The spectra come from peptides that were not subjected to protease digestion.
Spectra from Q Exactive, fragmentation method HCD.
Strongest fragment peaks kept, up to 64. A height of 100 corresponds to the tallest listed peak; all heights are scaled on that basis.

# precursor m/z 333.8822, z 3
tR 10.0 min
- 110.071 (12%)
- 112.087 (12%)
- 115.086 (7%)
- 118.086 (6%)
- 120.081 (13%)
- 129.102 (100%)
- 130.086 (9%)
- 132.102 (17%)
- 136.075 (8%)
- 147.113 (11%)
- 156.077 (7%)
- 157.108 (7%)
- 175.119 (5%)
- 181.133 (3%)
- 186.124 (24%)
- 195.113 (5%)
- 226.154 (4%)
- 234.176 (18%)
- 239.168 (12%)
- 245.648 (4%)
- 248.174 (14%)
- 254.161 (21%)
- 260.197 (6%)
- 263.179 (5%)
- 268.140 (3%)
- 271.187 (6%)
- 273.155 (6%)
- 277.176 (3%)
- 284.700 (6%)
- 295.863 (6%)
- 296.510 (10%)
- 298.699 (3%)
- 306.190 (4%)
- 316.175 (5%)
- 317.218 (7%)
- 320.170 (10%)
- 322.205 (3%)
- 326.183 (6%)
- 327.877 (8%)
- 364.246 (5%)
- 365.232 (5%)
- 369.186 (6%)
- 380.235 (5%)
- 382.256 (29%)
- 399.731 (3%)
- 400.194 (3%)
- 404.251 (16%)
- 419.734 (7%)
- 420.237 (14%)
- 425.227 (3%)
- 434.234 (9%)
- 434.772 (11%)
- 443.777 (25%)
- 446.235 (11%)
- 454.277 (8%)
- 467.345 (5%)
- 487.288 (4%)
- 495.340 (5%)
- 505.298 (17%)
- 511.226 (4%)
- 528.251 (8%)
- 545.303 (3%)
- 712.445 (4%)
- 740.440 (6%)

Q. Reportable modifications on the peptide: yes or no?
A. No, there is none to report.

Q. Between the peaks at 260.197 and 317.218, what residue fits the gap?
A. Between the peaks lies a gap of 57.021, matching glycine (G), for which the residue mass is 57.021.

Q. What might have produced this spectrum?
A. RPKLTSGKL 99%

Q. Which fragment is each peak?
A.
imm(R-17): 112.087
y1: 132.102
b4-18(2+): 239.168
b4(2+): 248.174
b2: 254.161
y2: 260.197
internal SGK: 273.155
b5(2+): 298.699
y3: 317.218
p-18(3+): 327.877
b3-18: 364.246
b3-17: 365.232
b3: 382.256
y4: 404.251
b8(2+): 434.772
a4: 467.345
y5-18: 487.288
b4: 495.340
y5: 505.298
a7: 712.445
b7: 740.440

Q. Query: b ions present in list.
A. b2, b3, b4, b5, b7 and b8.

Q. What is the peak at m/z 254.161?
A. The ion b2 accounts for m/z 254.161: the first 2 residues (RP), charge 1+.

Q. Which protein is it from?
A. F-BAR domain only protein 2 (FCHO2, Q0JRZ9), residues 469 to 477.